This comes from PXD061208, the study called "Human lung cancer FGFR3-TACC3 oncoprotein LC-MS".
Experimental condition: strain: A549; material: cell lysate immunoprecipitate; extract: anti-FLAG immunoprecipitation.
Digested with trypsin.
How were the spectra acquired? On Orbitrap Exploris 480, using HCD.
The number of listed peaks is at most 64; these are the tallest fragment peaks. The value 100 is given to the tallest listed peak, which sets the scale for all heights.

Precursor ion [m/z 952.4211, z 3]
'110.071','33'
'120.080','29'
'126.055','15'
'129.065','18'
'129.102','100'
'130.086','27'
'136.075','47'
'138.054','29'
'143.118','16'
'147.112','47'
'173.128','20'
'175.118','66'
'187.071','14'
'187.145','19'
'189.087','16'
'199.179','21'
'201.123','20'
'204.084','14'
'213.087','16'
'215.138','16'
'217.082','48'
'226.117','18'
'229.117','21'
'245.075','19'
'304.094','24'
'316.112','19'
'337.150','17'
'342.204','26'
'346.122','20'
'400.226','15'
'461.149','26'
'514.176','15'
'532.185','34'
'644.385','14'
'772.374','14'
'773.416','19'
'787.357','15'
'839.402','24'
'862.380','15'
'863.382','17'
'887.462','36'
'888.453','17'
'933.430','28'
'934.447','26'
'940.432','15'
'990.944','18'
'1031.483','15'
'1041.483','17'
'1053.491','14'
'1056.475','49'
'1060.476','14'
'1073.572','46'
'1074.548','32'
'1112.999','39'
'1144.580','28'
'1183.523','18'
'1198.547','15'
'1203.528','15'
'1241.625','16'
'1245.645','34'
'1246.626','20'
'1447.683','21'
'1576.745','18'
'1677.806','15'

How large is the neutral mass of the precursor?
By the relation M = (m/z − 1.00728) × 3, M is 2854.241 Da.

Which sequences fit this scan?
TDEDAVLMDGMTESDTASVNENGLGKR 99%

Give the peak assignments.
175.118 y1, 1056.475 y20^2+, 217.082 b2, 1073.572 y10, 1112.999 y21^2+, 887.462 y8, 1245.645 y12, 532.185 b5, 933.430 y18^2+, 461.149 b4, 839.402 y16^2+, 304.094 internal-MDG, 346.122 b3, 773.416 y7, 316.112 internal-EDA, 1576.745 y15, 990.944 y19^2+, 189.087 a2, 1677.806 y16, 514.176 b5-H2O, 644.385 y6

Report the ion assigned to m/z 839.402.
m/z 839.402: y16^2+, the last 16 residues (TESDTASVNENGLGKR), charge 2+.

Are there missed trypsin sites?
Count: 1. Location: after K26.

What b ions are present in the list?
b2, b3, b4 and b5.

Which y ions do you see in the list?
y1, y6, y7, y8, y10, y12, y15, y16, y18, y19, y20 and y21.